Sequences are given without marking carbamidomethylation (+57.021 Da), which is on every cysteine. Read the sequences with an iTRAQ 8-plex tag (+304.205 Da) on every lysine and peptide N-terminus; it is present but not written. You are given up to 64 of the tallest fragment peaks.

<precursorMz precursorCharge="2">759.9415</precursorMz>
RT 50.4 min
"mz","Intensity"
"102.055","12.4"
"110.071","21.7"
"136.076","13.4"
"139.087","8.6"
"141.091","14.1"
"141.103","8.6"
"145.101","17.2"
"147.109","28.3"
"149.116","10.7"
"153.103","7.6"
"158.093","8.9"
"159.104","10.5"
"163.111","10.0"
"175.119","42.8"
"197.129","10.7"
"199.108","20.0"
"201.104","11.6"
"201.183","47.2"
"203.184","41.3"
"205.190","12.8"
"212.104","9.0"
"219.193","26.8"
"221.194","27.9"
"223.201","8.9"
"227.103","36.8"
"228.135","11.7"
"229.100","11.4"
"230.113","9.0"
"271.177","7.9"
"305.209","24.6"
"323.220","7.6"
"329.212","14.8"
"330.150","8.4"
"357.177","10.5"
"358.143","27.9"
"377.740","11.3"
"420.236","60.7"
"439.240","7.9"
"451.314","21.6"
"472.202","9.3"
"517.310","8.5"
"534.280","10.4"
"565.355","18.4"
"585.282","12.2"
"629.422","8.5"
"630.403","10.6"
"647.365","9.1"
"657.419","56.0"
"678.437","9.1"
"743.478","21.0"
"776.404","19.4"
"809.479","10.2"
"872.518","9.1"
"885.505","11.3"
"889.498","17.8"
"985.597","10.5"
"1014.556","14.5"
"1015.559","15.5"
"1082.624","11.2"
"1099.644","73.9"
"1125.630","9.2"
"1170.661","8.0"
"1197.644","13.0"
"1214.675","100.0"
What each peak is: y1 +R = 175.119 | y4 +TQL = 517.310 | y5 +L = 630.403 | y6 +L = 743.478 | y7 +E = 872.518 | y8 +L = 985.597 | y9 +N = 1099.644 | b1 +N(deam) = 420.236 | b2 +N = 534.280 | b3 +L = 647.365 | b4 +E = 776.404 | b5 +L = 889.498 | y1-NH3 = 158.093 | y2-NH3 = 271.177 | y9-NH3 = 1082.624 | b8-NH3 = 1214.675 | internal-NLE = 357.177 | Imm-E = 102.055
Assignment: N(deam)NLELLTQLR (confident)
PTMs: deamidation on N1
Molecular formula: C59[13C]7H115N18[15N]O21
Precursor error: -2.3 ppm
Backbone bonds with an ion: 7 of 9
Order taken from the database: T7-L9

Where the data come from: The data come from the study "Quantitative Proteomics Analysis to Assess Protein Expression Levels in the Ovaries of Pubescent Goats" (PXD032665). The origin of the sample is Capra hircus. Digestion protease: trypsin. Acquired on Q Exactive HF.